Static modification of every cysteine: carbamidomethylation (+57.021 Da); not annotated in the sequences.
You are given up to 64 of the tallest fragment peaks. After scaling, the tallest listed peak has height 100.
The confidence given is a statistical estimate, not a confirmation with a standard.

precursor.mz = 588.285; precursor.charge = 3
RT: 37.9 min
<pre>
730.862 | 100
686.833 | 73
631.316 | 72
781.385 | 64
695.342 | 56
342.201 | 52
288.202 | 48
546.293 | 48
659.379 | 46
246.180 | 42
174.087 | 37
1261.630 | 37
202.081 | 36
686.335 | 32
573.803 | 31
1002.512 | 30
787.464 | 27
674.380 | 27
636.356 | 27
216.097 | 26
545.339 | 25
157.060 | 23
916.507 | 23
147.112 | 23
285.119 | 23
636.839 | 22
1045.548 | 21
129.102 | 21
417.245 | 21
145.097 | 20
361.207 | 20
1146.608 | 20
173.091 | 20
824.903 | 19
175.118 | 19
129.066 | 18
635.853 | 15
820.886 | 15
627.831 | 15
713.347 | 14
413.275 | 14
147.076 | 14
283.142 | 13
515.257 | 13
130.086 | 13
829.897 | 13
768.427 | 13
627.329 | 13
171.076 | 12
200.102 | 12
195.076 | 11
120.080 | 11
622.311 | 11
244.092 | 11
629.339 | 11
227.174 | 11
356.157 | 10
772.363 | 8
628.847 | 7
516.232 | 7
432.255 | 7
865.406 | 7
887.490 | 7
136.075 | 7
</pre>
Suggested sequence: NSTAQDTEELEKEIR (secure)
Molecular formula: C71H119N21O31 | Calculated mass: 1761.8381 Da | Share of listed intensity explained: 58% | Backbone bonds with an ion: 14 of 14 | Source protein: Protein LYRIC (MTDH, Q86UE4) | Residues: 456-470 | Organism: Homo sapiens | Measured neutral mass: 1761.833 Da
Ion assignments: 145.10: TA-CO internal, 173.09: TA internal, 174.09: a2, 175.12: y1, 200.10: AQ internal, 202.08: b2, 216.10: QD-CO internal, 244.09: QD internal, 285.12: b3-H2O, 288.20: y2, 356.16: b4-H2O, 417.25: y3, 545.34: y4, 573.80: y9++, 622.31: y10-H2O++, 631.32: y10++, 674.38: y5, 686.34: y11-H2O++, 686.83: y11-NH3++, 695.34: y11++, 730.86: y12++, 781.39: y13++, 787.46: y6, 824.90: y14++, 916.51: y7, 1045.55: y8, 1261.63: y10

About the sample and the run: Species sampled: Homo sapiens. Peptides were fragmented with HCD.